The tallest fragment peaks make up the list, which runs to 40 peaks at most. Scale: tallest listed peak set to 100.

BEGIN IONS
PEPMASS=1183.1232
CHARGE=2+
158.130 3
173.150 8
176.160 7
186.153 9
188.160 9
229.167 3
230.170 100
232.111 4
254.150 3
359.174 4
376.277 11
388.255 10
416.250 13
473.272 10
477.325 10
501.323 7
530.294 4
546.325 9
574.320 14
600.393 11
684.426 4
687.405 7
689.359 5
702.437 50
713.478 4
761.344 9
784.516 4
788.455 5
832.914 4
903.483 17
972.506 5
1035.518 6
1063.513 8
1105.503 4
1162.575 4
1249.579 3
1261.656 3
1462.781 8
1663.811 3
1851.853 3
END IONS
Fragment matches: 230.170 is whole tag | 359.174 is C(+57.02)VV internal | 376.277 is y1 | 388.255 is a1 | 416.250 is b1 | 473.272 is b2 | 477.325 is y2 | 546.325 is a3 | 574.320 is b3 | 684.426 is y4-H2O | 687.405 is b4 | 702.437 is y4 | 788.455 is b5 | 903.483 is b6 | 1035.518 is a7 | 1063.513 is b7 | 1162.575 is b8 | 1261.656 is b9 | 1462.781 is y10 | 1663.811 is b12
Shortlist:
1. (+229.16)-WGTLTDC(+57.02)VVMRDPQTK(+229.16) - secure
Modifications: a TMT 6/10/11-plex tag on the N-terminus, carbamidomethylation on C7 and a TMT 6/10/11-plex tag on K16
Chemical formula: C97[13C]8H171N25[15N]2O30S2
Calculated monoisotopic mass: 2364.2336 Da
Matched intensity: 73%
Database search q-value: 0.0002
Species: Homo sapiens

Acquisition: The sample analysed here came from Homo sapiens. The digest was prepared with trypsin. Instrument = Q Exactive.